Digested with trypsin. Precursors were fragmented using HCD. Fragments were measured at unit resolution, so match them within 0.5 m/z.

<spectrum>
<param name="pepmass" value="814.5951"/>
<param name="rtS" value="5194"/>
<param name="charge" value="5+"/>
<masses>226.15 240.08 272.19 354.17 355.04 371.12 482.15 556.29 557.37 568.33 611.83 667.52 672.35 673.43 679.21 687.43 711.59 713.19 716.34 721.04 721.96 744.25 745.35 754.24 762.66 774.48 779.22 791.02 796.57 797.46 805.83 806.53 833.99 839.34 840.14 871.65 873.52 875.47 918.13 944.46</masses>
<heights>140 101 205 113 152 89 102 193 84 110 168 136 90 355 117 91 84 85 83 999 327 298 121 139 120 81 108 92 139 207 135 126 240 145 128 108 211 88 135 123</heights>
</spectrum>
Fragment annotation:
272.19  y_2 +PR
371.12  y_3 +V
556.29  y_5 +GQ
687.43  y_6 +M
744.25  y_7 +G
873.52  y_8 +E
944.46  y_9 +A
672.35  y_13(2+)
721.04  y_14(2+) +P
354.17  y_3-NH3
557.37  y_5 isotope
745.35  y_7 isotope
Potential peptides:
1. QYEGPLHHYRPQQESPSPQQQLPPSSQAEGMGQVPR, 0.90
PTMs: none; Precursor error: +2.3 ppm; Share of listed intensity explained: 40%; Bonds covered: 9 of 35; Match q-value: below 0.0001; Neutral mass: 4067.939 Da; Stretches of unproven order: Q1-L22, P24-Q27, G32-Q33, P35-R36